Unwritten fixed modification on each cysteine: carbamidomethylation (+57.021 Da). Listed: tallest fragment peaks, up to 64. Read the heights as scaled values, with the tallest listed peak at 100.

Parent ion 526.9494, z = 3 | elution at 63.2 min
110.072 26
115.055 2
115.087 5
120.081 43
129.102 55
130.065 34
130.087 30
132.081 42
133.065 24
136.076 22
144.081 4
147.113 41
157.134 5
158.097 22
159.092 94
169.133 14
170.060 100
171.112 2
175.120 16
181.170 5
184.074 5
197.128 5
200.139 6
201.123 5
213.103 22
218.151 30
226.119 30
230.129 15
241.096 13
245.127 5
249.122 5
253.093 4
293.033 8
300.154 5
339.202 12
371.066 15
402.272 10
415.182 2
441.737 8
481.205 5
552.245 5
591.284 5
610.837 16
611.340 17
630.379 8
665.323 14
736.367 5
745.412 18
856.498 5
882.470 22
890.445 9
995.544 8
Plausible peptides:
1. WATPQLHDIDALAK - 99%
Precursor error: +3.9 ppm; Cleavages seen: 8 of 13; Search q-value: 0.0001; Measured neutral mass: 1577.826 Da; Stretches of unproven order: W1-T3, P4-Q5, I9-D10, A11-L12
Peak labels:
110.072 → imm(H)
129.102 → y1-H2O
130.087 → y1-NH3
147.113 → y1
159.092 → imm(W)
200.139 → y2-H2O
201.123 → y2-NH3
218.151 → y2
230.129 → a2
300.154 → internal-IDA
339.202 → internal-PQL
402.272 → y4
415.182 → internal-DIDA
441.737 → y8^2+
481.205 → internal-HDID
610.837 → y11^2+
611.340 → y11^2+ M+1
630.379 → y6
745.412 → y7
882.470 → y8
995.544 → y9

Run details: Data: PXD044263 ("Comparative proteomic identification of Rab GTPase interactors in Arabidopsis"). Material from Arabidopsis thaliana was analysed. Sample conditions: strain: Col-0; material: roots; treatment: naphthyl acetic acid; dose: 5 µM; time: 3 days after treatment (17 days growth); medium: 0.3x Murashige and Skoog, 1% sucrose, liquid; extract: anti-GFP co-immunoprecipitation of crosslinked microsomes. The protease here was trypsin. Which instrument? Q Exactive.